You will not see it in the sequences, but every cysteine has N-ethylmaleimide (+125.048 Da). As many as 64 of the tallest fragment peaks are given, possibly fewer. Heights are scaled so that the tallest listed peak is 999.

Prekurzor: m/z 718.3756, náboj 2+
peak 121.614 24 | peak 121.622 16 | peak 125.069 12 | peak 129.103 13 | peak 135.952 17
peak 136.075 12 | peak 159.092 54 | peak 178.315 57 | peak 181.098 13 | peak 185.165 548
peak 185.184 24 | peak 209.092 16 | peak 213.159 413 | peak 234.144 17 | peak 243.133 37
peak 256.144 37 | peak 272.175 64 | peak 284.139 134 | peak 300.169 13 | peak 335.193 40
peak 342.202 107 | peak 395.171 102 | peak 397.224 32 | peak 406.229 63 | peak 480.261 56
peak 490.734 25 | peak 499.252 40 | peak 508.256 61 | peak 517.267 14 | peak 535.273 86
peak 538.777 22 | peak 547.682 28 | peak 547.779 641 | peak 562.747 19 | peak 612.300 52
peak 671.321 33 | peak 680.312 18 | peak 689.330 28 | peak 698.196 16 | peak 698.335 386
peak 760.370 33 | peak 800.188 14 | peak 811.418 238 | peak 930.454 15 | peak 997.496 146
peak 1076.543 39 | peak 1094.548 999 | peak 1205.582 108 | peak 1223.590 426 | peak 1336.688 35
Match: VIEPWIYEATSK
Estimated confidence: firm, 99%
Modifications: none
Precursor error: -2.0 ppm
Residues the ladder does not order: S11-K12
Ion assignments:
mz,ion
234.144,y2+
335.193,y3+
406.229,y4+
535.273,y5+
698.335,y6+
811.418,y7+
997.496,y8+
499.252,y8++
1094.548,y9+
547.779,y9++
1223.590,y10+
612.300,y10++
1336.688,y11+
213.159,b2+
342.202,b3+
129.103,y1-H2O+
1076.543,y9-H2O+
538.777,y9-H2O++
1205.582,y10-H2O+
185.165,a2+
243.133,internal-IE
256.144,internal-PW-CO
272.175,internal-WI-CO
284.139,internal-PW
300.169,internal-WI
397.224,internal-PWI
689.330,internal-PWIYE
760.370,internal-PWIYEA
136.075,imm(Y)
159.092,imm(W)

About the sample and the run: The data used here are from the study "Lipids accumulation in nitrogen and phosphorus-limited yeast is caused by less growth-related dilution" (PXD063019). Species listed for the study: Yarrowia lipolytica and Rhodotorula toruloides. Recorded for this sample: strain: IFO0880; material: cells; method: label-free data-dependent acquisition, Orbitrap Fusion Lumos. The proteins were cleaved with trypsin. MS/MS fragmentation: HCD.